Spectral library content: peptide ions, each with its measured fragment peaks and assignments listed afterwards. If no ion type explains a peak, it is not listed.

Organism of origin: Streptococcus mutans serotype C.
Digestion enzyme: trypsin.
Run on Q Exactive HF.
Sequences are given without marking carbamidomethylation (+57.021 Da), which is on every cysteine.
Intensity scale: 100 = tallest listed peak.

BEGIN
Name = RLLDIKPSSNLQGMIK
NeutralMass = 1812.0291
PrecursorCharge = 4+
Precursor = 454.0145
129.102 -- 92 <y1-H2O>
130.086 -- 52 <y1-NH3>
147.113 -- 70 <y1>
260.198 -- 18 <y2>
448.258 -- 96 <y4>
498.303 -- 100 <b4>
559.292 -- 34 <y5-NH3>
562.824 -- 14 <b10²⁺>
611.385 -- 47 <b5>
739.484 -- 19 <b6>
END
Certainty: firm, 99%